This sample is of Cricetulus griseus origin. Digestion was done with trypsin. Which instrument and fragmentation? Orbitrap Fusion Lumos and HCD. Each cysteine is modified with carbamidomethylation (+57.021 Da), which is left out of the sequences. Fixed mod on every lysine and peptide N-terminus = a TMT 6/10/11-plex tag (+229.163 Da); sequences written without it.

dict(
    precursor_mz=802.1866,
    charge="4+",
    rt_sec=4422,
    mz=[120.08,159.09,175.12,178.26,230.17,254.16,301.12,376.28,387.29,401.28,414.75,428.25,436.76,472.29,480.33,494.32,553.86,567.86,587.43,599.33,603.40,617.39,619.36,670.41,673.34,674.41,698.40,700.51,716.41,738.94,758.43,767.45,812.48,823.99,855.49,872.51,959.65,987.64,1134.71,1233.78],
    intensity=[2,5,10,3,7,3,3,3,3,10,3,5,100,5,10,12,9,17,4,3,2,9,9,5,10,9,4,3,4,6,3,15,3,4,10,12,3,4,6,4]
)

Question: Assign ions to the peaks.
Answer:
120.08 → F immonium
159.09 → W immonium
175.12 → y1
230.17 → intact tag
254.16 → internal PR
301.12 → internal NEG
401.28 → b3²⁺
428.25 → y7-NH3²⁺
436.76 → y7²⁺
472.29 → y4
494.32 → b4²⁺
567.86 → b5²⁺
587.43 → b1
599.33 → internal PRFPT
617.39 → b6²⁺
619.36 → y5
673.34 → y11²⁺
674.41 → b7²⁺
698.40 → internal PRFPTV
700.51 → b2
738.94 → b8²⁺
758.43 → y6-NH3
767.45 → b9²⁺
823.99 → b10²⁺
855.49 → y7-NH3
872.51 → y7
959.65 → a4
987.64 → b4
1134.71 → b5
1233.78 → b6

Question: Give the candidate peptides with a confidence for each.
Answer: KLTWFVNEGLVDGWDDPRFPTVR
Conf.: 99%
Not ruled out: none

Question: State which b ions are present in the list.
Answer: b1, b2, b3, b4, b5, b6, b7, b8, b9 and b10.

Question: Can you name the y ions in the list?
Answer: y1, y4, y5, y7 and y11.